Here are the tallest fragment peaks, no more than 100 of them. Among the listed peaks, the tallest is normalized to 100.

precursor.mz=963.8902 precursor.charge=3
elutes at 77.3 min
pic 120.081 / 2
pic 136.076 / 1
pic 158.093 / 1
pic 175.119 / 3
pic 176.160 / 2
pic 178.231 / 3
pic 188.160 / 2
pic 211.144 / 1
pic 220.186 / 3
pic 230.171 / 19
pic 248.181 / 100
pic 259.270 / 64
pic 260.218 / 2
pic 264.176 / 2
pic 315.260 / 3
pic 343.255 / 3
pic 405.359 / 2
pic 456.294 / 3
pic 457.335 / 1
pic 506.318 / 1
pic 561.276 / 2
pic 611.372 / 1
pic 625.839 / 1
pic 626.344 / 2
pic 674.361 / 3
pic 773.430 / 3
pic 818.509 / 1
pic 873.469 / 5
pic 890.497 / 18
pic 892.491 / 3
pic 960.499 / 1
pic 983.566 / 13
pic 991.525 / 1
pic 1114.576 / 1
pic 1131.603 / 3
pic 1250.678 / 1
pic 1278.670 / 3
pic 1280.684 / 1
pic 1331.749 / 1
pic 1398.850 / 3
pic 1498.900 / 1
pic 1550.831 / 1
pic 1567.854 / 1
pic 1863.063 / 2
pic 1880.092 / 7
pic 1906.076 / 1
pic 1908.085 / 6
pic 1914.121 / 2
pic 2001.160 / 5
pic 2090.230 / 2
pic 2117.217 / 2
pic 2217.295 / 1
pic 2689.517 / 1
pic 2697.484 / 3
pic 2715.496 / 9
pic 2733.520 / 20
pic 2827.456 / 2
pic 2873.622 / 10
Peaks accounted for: 175.119 [y1+] | 561.276 [y6+] | 674.361 [y7+] | 773.430 [y8+] | 983.566 [y10+] | 1498.900 [y13+] | 343.255 [b1+] | 890.497 [b5+] | 1131.603 [b8+] | 1278.670 [b9+] | 2117.217 [b15+] | 158.093 [y1-NH3+] | 611.372 [b3-NH3+] | 873.469 [b5-NH3+] | 960.499 [b6-NH3+] | 1114.576 [b8-NH3+] | 315.260 [a1+] | 1250.678 [a9+] | 120.081 [imm F] | 230.171 [tag ion]
Rank 1: (tmt)-LREFDSPGFITGK(tmt)PLVLGGSQGR
Confidence: 90%
Mods: a TMT 6/10/11-plex tag on the N-terminus and a TMT 6/10/11-plex tag on K13
Molecular formula: C125[13C]8H215N33[15N]2O36
Calculated mass: 2888.6278 Da
Precursor mass error: +7.2 ppm
Backbone bonds with an ion: 10 of 22
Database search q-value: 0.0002
From protein: Catabolic NAD-specific glutamate dehydrogenase RocG (rocG, P39633)
Protein's organism: Bacillus subtilis

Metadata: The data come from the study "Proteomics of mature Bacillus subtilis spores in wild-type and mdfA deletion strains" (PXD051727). Organism: Bacillus subtilis PY79. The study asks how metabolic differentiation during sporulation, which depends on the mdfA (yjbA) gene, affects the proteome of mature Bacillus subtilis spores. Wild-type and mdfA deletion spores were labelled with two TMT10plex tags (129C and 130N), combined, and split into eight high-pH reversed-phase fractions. The sample: strain: PY79; material: mature spores; extract: high pH reversed-phase peptide fraction; fraction: 8. For digestion, trypsin was used. The mass spectrometer was Orbitrap Fusion.